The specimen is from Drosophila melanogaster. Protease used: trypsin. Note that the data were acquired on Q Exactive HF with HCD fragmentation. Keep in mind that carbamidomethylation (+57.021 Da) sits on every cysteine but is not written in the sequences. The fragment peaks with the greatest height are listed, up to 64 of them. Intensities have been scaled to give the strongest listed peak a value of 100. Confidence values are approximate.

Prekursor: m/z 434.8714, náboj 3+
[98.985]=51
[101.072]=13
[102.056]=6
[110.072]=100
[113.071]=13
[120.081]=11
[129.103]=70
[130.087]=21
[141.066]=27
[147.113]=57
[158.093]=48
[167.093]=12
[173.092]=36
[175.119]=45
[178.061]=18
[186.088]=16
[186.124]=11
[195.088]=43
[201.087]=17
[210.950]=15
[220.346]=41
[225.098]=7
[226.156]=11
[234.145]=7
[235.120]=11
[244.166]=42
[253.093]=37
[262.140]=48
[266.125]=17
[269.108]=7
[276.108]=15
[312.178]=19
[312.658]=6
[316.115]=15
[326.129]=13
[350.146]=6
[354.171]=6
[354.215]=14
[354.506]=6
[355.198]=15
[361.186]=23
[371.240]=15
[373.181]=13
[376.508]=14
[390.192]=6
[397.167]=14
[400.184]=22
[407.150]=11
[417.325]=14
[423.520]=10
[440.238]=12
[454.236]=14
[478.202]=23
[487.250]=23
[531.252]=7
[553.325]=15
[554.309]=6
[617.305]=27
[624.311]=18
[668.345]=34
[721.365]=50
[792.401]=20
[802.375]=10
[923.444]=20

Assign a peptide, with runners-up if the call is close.
#1 NAGHMAPHDQPK, 0.99

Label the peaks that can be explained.
147.113  y1 +K
244.166  y2 +P
487.250  y4 +DQ
624.311  y5 +H
312.658  y5(2+)
721.365  y6 +P
361.186  y6(2+)
792.401  y7 +A
923.444  y8 +M
354.171  y9(3+) +H
373.181  y10(3+) +G
186.088  b2 +NA
129.103  y1-18
130.087  y1-17
226.156  y2-18
354.215  y3-18
355.198  y3-17
225.098  b3-18
158.093  a2
266.125  int. AGH
326.129  int. GHM
350.146  int. PHD
397.167  int. AGHM
478.202  int. PHDQ
101.072  imm(Q)
110.072  imm(H)
354.506  y9(3+) isotope